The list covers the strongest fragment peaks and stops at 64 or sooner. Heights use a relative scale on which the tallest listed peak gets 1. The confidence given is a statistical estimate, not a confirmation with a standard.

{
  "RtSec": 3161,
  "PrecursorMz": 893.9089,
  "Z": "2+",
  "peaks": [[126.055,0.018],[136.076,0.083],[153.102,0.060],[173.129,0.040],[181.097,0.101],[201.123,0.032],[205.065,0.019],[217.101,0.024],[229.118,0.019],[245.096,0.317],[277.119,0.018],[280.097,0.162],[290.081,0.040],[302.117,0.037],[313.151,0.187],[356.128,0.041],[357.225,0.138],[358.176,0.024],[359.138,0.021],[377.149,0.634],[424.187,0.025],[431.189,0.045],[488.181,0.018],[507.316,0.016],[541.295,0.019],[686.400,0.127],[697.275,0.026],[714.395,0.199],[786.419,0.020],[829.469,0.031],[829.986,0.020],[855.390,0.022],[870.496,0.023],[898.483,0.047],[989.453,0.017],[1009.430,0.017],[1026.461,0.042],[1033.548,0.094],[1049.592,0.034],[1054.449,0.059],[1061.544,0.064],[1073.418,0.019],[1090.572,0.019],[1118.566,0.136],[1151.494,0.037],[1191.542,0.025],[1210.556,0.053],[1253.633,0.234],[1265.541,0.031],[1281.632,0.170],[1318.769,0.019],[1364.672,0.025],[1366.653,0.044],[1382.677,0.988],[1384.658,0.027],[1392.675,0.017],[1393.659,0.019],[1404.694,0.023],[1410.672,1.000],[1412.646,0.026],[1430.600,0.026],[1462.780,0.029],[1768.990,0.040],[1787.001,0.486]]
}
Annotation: 280.10 is y3 +M[Oxidation]GG | 377.15 is y4 +P | 1073.42 is y10 | 1430.60 is y13 +PPY | 201.12 is b2 +SI | 357.23 is b3 +R | 714.40 is b6 +PPY | 898.48 is b8 +PS | 1061.54 is b9 +Y | 1118.57 is b10 +G | 1281.63 is b11 +Y | 1410.67 is b12 +E | 313.15 is y4-CH4SO | 359.14 is y4-H2O | 488.18 is y5-H2O | 1009.43 is y10-CH4SO | 173.13 is a2 | 686.40 is a6 | 1033.55 is a9 | 1090.57 is a10 | 1253.63 is a11 | 1382.68 is a12 | 205.07 is internal M[Oxidation]G | 217.10 is internal PM[Oxidation]-CO | 245.10 is internal PM[Oxidation] | 302.12 is internal PM[Oxidation]G | 358.18 is internal PPY | 136.08 is Y immonium
Rank 1: SIRPPYPSYGYEPM[Oxidation]GG, 99%
Modifications: oxidation on M14 | Calculated mass: 1785.8032 Da | Precursor mass error: +0.0 ppm | Protein: Amelogenin, X isoform (AMELX, Q99217) | Residues: 44-59 | Precursor neutral mass: 1785.803 Da | Residues the ladder does not order: S1-I2, P4-Y6, P7-S8, M14-G16

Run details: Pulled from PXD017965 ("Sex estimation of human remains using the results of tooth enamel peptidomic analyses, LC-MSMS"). Source organism: Homo sapiens. The sample: material: tooth enamel (archaeological remains). The samples were not digested with a protease. Which instrument? Q Exactive.